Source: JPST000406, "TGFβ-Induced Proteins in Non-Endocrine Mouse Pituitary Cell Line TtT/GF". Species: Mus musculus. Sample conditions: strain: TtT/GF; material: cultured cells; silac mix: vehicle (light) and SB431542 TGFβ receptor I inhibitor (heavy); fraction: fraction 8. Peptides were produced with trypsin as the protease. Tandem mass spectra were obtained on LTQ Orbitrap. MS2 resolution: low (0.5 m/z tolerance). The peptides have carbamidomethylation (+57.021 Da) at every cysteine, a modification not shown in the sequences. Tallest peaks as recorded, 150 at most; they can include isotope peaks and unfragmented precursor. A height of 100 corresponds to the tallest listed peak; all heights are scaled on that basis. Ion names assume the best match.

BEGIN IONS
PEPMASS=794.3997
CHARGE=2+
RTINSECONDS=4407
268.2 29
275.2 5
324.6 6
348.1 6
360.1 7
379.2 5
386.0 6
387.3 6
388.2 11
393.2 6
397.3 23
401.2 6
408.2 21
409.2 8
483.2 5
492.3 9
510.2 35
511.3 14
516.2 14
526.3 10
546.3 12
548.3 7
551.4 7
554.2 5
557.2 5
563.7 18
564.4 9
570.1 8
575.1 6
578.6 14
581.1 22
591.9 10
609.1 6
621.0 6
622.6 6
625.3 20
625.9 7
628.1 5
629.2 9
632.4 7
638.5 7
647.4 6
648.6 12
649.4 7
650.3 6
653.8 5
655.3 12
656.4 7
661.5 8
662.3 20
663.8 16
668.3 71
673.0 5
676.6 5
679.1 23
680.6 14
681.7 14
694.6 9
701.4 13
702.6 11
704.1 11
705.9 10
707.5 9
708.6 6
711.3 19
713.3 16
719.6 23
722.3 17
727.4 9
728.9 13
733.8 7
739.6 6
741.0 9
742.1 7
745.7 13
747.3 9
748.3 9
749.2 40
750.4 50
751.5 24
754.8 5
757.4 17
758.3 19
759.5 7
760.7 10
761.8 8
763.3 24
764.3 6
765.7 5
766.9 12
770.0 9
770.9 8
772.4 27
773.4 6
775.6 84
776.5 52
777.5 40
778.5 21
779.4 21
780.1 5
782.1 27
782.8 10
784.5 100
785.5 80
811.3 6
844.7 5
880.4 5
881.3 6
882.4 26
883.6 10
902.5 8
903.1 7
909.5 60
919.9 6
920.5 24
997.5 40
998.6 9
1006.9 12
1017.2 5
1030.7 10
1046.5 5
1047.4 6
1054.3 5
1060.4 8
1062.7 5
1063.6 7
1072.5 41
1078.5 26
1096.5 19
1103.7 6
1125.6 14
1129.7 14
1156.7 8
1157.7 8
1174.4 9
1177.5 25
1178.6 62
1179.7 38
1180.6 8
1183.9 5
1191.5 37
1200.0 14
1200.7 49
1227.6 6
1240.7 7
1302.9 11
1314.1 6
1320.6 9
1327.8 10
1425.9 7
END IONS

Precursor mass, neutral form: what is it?
1586.785 Da. Working: subtract the proton mass 1.00728 from the m/z, then multiply by 2.

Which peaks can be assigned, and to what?
268.2 is y2+ +SR(+6.02), 397.3 is y3+ +E, 510.2 is y4+ +I, 581.1 is y5+ +A, 668.3 is y6+ +S, 909.5 is y8+ +LQ, 1072.5 is y9+ +Y, 1200.7 is y10+ +Q, 275.2 is b3+ +CGG, 388.2 is b4+ +I, 516.2 is b5+ +Q, 679.1 is b6+ +Y, 920.5 is b8+ +LQ, 1078.5 is b10+ +SA, 1191.5 is b11+ +I, 1320.6 is b12+ +E, 379.2 is y3-H2O+, 492.3 is y4-H2O+, 662.3 is b6-NH3+, 902.5 is b8-H2O+, 1060.4 is b10-H2O+, 360.1 is a4+, 511.3 is y4+ M+1

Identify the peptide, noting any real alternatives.
CGGIQYLQSAIESR(+6.02) - 0.99

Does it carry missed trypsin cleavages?
No missed sites.